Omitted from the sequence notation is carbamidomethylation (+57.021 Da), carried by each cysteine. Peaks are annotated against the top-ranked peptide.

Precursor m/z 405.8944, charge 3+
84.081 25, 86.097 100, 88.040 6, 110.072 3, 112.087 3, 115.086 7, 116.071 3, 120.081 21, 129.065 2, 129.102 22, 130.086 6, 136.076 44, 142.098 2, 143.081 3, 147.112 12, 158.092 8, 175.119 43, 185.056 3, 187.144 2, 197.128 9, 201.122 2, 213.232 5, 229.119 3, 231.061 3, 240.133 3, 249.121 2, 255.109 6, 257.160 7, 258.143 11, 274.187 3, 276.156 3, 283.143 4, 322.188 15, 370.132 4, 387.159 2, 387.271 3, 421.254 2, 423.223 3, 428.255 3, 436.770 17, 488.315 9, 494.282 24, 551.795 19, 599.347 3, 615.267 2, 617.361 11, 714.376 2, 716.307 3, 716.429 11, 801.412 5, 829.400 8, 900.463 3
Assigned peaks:
175.119,y1
274.187,y2
387.271,y3
617.361,y5
716.429,y6
436.770,y7^2+
494.282,y8^2+
551.795,y9^2+
229.119,b2
829.400,b7
158.092,y1-NH3
257.160,y2-NH3
599.347,y5-H2O
428.255,y7-NH3^2+
201.122,a2
801.412,a7
231.061,internal DD
387.159,internal DDR
86.097,immonium L/I
88.040,immonium D
112.087,immonium R-NH3
Likeliest peptide: IDDRVE[Methyl]SLVR
ID confidence: toss-up, 55%
Precursor neutral mass: 1214.661 Da

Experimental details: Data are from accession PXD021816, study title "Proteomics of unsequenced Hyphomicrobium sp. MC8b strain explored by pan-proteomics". Species sampled: Hyphomicrobium sp. MC8b. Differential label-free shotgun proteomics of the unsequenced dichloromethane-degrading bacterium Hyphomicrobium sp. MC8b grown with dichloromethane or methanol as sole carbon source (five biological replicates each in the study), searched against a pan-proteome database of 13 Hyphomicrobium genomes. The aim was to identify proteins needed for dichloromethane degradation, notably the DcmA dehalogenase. Conditions of this sample: strain: MC8b; material: cells; medium: mineral minimal medium; time: exponential phase; genome: PRJEB40967. Digestion enzyme: trypsin. Which instrument? Q Exactive HF.